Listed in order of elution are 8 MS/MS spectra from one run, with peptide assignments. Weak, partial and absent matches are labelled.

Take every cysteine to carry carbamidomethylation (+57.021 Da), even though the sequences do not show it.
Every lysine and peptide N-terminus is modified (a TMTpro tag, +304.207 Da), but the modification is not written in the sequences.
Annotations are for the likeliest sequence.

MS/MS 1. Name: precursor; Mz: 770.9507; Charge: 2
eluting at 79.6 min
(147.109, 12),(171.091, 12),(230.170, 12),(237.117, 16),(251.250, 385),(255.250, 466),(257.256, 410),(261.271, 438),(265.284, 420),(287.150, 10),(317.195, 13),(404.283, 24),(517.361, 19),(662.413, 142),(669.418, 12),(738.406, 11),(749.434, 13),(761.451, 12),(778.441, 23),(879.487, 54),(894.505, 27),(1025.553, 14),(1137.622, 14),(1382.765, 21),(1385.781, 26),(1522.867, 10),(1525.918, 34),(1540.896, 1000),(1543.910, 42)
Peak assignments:
404.283: b1
517.361: b2
662.413: y3
778.441: b4
879.487: b5
1137.622: y7
1540.896: prec
Suggested sequence: VLCTTPNK
ID confidence: 0.90
Monoisotopic mass: 1539.8940 Da; Precursor error: -4.6 ppm

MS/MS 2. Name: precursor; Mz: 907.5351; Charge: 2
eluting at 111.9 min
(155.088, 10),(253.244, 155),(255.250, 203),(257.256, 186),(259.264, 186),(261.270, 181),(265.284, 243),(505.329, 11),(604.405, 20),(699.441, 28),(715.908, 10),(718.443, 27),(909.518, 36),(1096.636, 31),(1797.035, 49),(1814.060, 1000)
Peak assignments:
505.329: b2
604.405: b3
699.441: y3
718.443: b4
1096.636: y7
Suggested sequence: SLVNPSNVTFK
ID confidence: 0.90
Monoisotopic mass: 1813.0595 Da; Precursor error: -2.1 ppm

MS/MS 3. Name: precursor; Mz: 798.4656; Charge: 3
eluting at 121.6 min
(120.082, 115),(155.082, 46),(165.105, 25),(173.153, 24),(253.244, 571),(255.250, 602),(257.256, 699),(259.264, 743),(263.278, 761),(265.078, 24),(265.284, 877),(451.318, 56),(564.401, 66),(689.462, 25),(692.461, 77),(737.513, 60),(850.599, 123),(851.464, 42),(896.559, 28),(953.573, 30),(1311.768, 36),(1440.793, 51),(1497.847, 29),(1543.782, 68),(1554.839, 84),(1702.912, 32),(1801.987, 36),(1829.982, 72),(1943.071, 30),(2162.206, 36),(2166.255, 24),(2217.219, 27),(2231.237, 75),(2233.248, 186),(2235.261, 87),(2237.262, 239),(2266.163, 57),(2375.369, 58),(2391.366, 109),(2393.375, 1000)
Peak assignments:
120.082: immonium F
451.318: y1
564.401: y2
692.461: y3
737.513: b1
850.599: b2
851.464: b10^2
896.559: y5
953.573: y6
1311.768: b6
1440.793: b7
1497.847: b8
1543.782: y11
1554.839: b9
1801.987: a11
1829.982: b11
1943.071: b12
2393.375: prec
Suggested sequence: KIPGFCEGGFQIK
ID confidence: 0.90
Monoisotopic mass: 2392.3759 Da; Precursor error: -0.4 ppm

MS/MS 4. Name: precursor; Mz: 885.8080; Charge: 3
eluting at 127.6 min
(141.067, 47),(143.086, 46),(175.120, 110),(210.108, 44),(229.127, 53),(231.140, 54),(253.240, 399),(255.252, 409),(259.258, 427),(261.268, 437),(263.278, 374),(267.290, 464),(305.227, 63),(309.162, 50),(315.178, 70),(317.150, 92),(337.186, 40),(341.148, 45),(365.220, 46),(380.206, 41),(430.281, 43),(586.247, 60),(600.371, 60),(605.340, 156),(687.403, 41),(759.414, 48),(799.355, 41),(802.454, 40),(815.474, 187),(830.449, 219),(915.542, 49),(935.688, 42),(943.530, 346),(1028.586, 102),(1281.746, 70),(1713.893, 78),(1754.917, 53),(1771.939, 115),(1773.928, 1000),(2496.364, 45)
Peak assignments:
175.120: y1
229.127: y2-NH3
430.281: y4
586.247: PSNTGE internal
600.371: y6
605.340: b2
687.403: y7
759.414: b4
802.454: a5
815.474: y8
830.449: b5
915.542: a6
943.530: b6
1028.586: y10
Suggested sequence: WNPGALPSNTGEVNVQSGIIAAR
ID confidence: 0.90
Monoisotopic mass: 2654.4101 Da; Precursor error: -3.0 ppm; Protein: Glycogen debranching enzyme (Agl, A0A9J7F591); Residues: 680-702

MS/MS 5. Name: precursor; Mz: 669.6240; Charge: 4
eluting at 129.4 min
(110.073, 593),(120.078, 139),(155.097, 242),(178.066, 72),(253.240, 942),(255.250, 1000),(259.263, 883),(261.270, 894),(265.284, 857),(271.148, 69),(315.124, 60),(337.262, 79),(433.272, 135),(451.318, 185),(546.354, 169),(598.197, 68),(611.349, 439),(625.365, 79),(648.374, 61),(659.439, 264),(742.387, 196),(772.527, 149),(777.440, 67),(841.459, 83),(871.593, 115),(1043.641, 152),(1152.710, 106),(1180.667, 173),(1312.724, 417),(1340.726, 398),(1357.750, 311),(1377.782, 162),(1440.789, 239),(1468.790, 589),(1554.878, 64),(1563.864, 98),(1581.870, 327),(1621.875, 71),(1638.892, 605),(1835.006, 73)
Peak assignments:
110.073: immonium H
433.272: b1
451.318: y1
546.354: b2
611.349: y2
659.439: b3
742.387: y3
772.527: b4
841.459: y4
871.593: b5
1043.641: b7
1340.726: b9
1440.789: a10
1468.790: b10
1563.864: b11-H2O
1581.870: b11
1621.875: b12-NH3
1638.892: b12
1835.006: b14
Suggested sequence: QLILVGDHCQLGPVVMCK
ID confidence: 0.99
Monoisotopic mass: 2674.4618 Da; Precursor error: +1.9 ppm

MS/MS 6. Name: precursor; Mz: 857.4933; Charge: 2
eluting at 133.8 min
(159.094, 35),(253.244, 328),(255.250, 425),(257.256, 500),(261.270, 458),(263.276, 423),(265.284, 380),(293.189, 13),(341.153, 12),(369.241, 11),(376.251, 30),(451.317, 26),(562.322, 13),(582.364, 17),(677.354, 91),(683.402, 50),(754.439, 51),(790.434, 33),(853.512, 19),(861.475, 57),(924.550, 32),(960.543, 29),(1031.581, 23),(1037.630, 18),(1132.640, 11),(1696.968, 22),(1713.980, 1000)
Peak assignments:
159.094: immonium W
376.251: b1
451.317: y1
562.322: b2
582.364: y2
677.354: b3
683.402: y3
754.439: y4
790.434: b4
853.512: y5
861.475: b5
924.550: y6
960.543: b6
1031.581: b7
1037.630: y7
1132.640: b8
1713.980: prec
Suggested sequence: AWDIAVATMK
ID confidence: 0.90
Monoisotopic mass: 1712.9781 Da; Precursor error: -3.5 ppm

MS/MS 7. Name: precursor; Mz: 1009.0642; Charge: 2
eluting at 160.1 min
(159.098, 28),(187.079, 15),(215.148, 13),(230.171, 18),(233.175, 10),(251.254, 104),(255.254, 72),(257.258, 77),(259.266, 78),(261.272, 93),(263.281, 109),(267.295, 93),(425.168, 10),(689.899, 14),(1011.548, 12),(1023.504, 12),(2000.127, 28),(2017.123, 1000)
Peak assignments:
2017.123: prec
Suggested sequence: EWLTELFQQSK
ID confidence: 0.60

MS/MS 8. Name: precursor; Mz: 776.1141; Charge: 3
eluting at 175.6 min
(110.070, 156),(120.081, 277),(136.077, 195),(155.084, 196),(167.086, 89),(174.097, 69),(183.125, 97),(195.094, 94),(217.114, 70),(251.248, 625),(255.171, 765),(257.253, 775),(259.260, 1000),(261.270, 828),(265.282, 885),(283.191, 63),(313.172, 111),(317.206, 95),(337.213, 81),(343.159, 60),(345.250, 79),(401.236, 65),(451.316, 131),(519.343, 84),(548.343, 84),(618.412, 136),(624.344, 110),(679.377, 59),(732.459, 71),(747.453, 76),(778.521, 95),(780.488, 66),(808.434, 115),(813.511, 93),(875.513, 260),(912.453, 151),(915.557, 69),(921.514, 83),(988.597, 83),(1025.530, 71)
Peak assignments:
519.343: b2
618.412: b3
624.344: y6
747.453: b4
875.513: b5
912.453: y9
988.597: b6
1025.530: y10
Suggested sequence: TLVEQLLSLLNSSPGPPTR
ID confidence: 0.90
Monoisotopic mass: 2325.3229 Da; Precursor error: -1.0 ppm

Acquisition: Biological source: Cricetulus griseus. The study examines how S-sulfocysteine, a cysteine derivative used in feeds, is taken up and metabolized by antibody-producing CHO-K1 GS cells during a fed-batch process. Cells fed cysteine or S-sulfocysteine were sampled over culture days for metabolomics and TMT-based proteomics. These runs are high-pH fractions of one TMT-multiplexed day-10 proteome sample. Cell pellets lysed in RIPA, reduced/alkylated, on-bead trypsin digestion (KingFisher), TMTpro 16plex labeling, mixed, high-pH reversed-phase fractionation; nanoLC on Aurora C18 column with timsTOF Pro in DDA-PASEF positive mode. Conditions of this sample: run type: fraction series; strain: CHO-K1 GS; material: cells; extract: tryptic peptides, high pH reversed-phase fraction; fraction: fraction 4. Peptides were generated by digestion with trypsin. Instrument = timsTOF Pro.